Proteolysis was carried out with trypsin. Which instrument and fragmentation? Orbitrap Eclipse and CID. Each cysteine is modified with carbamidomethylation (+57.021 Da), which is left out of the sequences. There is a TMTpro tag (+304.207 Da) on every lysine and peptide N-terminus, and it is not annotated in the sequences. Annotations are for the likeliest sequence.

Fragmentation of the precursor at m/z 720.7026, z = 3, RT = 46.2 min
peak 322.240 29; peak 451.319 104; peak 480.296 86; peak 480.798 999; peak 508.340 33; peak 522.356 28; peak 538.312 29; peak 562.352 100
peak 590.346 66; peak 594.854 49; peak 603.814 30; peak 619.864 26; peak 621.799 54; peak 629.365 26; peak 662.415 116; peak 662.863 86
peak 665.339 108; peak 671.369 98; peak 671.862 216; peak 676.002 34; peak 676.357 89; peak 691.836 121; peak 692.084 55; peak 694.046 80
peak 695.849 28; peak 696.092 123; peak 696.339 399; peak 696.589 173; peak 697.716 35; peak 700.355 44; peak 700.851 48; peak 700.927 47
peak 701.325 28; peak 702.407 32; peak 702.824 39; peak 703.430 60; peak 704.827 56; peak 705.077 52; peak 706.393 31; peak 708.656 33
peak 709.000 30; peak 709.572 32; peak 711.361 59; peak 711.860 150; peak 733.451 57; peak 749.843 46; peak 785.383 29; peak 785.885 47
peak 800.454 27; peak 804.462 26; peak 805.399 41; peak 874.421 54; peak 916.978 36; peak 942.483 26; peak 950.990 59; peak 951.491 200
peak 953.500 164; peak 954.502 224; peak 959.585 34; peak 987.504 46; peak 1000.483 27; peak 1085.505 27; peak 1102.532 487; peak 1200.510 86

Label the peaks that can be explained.
y1 +K 451.32; y2 +G 508.34; y4 +PG 662.42; y5 +A 733.45; y7²⁺ +AR 480.80; y8²⁺ +D 538.31; y9²⁺ +I 594.85; b3 +NQE 676.36; b4 +E 805.40; b7 +S(+79.97)ID 1200.51; b10²⁺ +ARA 749.84; y10-H3PO4²⁺ 629.37; b5-H3PO4 874.42; b6-H3PO4 987.50; b7-H3PO4 1102.53; b9-H3PO4²⁺ 665.34; b10-H3PO4²⁺ 700.85

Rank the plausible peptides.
{"NQEES(+79.97)IDARAPGGK": "very strong"}

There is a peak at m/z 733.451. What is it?
The ion y5 gives the peak at m/z 733.451; it corresponds to the last 5 residues (APGGK), charge 1+.

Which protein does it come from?
Protein flightless-1 homolog (Flii, Q9JJ28), residues 459 to 472.

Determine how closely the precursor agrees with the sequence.
Calculated m/z 720.7029 implies an error of -0.4 ppm.

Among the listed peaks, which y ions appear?
y1, y2, y4, y5, y7, y8 and y9.